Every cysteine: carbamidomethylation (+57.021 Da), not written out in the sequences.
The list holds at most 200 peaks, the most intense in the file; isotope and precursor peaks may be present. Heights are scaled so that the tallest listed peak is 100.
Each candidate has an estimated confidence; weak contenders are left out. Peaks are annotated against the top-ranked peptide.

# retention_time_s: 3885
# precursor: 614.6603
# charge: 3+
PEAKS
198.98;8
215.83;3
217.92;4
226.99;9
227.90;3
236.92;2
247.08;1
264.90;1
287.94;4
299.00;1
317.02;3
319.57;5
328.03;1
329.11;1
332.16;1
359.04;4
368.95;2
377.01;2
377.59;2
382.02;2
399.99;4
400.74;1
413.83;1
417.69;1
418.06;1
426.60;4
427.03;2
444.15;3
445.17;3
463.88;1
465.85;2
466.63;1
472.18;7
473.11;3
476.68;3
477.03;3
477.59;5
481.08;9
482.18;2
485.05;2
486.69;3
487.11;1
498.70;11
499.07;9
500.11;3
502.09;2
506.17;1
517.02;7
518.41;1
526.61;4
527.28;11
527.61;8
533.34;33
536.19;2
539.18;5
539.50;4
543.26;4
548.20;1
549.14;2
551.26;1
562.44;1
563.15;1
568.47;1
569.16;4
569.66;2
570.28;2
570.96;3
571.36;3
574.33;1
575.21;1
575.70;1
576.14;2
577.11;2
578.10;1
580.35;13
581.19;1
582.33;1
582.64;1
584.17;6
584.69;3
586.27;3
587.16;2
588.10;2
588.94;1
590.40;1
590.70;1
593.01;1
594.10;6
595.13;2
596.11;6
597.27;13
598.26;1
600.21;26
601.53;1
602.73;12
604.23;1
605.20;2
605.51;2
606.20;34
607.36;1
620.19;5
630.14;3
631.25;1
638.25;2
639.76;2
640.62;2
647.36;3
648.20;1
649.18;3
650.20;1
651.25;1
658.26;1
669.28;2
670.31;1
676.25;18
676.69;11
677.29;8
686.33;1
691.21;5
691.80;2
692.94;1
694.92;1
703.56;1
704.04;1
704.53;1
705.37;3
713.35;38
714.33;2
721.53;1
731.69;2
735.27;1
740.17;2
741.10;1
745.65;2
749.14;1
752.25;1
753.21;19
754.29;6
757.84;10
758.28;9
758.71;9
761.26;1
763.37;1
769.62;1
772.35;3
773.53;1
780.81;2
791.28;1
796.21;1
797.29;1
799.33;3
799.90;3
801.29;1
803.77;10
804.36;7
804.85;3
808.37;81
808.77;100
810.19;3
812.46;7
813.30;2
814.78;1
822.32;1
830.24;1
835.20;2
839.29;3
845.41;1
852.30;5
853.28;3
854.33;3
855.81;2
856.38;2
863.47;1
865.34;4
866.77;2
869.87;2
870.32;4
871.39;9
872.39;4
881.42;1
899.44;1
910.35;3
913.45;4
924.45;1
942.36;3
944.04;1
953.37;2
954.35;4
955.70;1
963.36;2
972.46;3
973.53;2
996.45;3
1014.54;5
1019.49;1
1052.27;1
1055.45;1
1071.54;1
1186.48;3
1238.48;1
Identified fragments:
- y4, 444.15
- y7, 753.21
- y13++, 676.25
- y14++, 757.84
- y15++, 808.77
- b2, 226.99
- b11++, 602.73
- y15-H2O+++, 533.34
- b8-H2O, 871.39
- b15-H2O++, 803.77
- y7 M+1, 754.29
- b8-H2O M+1, 872.39
Best candidate: LLTYLADVTVN[+0.9840]GHPEAK [98%]
Modified residues: deamidation on N11
Formula: C83H132N20O27
Monoisotopic mass: 1840.9571 Da
Precursor error: +1.1 ppm
Backbone bonds with an ion: 6 of 16
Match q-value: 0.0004

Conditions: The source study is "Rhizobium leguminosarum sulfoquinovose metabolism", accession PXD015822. The sample derives from Rhizobium cf. leguminosarum. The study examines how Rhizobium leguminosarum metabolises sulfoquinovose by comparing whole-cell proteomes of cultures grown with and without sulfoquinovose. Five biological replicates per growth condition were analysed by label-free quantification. The sample: material: whole cell lysate; treatment: sulfoquinovose. Proteolysis was carried out with trypsin. Acquisition details: instrument LTQ Orbitrap Elite, fragmentation CID. Fragment tolerance: 0.5 m/z.